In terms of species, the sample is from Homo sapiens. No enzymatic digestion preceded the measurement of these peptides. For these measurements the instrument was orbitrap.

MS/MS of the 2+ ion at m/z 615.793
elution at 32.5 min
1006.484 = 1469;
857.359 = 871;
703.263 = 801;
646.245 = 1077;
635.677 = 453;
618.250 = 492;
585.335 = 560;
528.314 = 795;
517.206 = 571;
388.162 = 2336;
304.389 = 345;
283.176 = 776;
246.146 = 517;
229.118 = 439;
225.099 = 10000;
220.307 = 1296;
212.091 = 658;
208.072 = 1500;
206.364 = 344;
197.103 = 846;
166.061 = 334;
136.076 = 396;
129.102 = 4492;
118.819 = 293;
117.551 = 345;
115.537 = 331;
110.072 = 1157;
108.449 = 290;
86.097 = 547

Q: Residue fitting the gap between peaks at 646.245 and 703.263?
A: The interval measures 57.018 and matches glycine (G), residue mass 57.021.

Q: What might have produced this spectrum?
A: SHYEEGPGKNL
Chance of being right: 99%

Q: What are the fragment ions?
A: imm. L/I 86.097; imm. H 110.072; imm. Y 136.076; a_2 197.103; b_2 225.099; y_2-NH3 229.118; y_2 246.146; internal-PGK 283.176; b_3 388.162; b_4 517.206; y_5 528.314; y_6 585.335; a_5 618.250; b_5 646.245; b_6 703.263; y_9 1006.484

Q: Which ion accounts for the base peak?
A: For m/z 225.099, the assignment is b_2: the first 2 residues (SH), charge 1+.

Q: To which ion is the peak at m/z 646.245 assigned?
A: Peak m/z 646.245 -> b_5: the first 5 residues (SHYEE), charge 1+.

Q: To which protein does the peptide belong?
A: Cytochrome c oxidase subunit 7C, mitochondrial (COX7C, P15954), residues 17 to 27.

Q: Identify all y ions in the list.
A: y2, y5, y6 and y9.